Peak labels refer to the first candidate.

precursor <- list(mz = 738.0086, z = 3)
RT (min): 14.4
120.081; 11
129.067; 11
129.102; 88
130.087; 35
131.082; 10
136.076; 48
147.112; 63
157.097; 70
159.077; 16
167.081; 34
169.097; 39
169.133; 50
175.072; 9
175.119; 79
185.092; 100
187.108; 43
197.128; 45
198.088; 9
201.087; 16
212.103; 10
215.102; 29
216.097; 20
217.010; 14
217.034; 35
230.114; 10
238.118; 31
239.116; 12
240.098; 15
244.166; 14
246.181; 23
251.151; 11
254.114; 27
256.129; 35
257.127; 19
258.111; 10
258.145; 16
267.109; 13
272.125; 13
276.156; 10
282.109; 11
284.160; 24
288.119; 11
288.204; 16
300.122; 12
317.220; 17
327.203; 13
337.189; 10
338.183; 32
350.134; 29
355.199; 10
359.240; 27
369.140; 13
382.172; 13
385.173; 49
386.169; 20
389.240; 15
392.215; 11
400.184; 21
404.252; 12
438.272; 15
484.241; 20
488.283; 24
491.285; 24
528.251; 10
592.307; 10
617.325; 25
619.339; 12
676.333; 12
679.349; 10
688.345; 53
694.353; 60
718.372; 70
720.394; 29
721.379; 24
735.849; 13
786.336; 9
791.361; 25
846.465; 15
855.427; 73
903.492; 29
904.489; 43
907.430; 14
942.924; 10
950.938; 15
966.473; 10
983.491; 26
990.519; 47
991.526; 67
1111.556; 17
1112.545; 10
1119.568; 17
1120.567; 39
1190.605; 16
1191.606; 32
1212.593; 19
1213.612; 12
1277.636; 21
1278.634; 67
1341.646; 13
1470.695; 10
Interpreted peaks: 175.119 y1; 855.427 y7; 718.372 y6; 187.108 a2; 215.102 b2; 254.114 PSS-H2O internal; 359.240 y3; 983.491 y8; 617.325 y5; 791.361 y13-NH3++; 284.160 a3; 488.283 y4; 400.184 PSSQ internal; 386.169 QQE internal; 1212.593 y10; 1111.556 y9; 288.204 y2; 950.938 y16++; 907.430 y15++; 1341.646 y11; 272.125 PSS internal; 735.849 y12++; 300.122 DPS internal; 282.109 DPS-H2O internal; 1470.695 y12; 966.473 y8-NH3
ID: VDPSSQQEETQQHTEEALR (confident, 99%)
Mods: none | Theoretical neutral mass: 2211.0040 Da | Matched intensity: 26% | Bond coverage: 15 of 18 | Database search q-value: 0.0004 | Protein match: Rho GTPase-activating protein 19 (Arhgap19, Q8BRH3) | Protein positions: 356-374 | Measured neutral mass: 2211.004 Da
Likely interfering peptide: VPSAESGGGLQSSAVK (2+, m/z 737.38): 147.112 y1; 197.128 b2; 246.181 y2; 317.220 y3; 355.199 b4; 404.252 y4; 484.241 b5; 491.285 y5; 619.339 y6; 846.465 y9; 903.492 y10; 990.519 y11; 1119.568 y12; 1190.605 y13; 1277.636 y14

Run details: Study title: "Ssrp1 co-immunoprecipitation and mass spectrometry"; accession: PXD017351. The biological source of the sample is Mus musculus. Conditions of this sample: strain: E14 embryonic stem cells; material: cells; treatment: control: 3HA tag only (empty pCAG-3HA); extract: anti-HA immunoprecipitation. The enzyme used for digestion was trypsin. The instrument was Q Exactive, and the fragmentation method was HCD.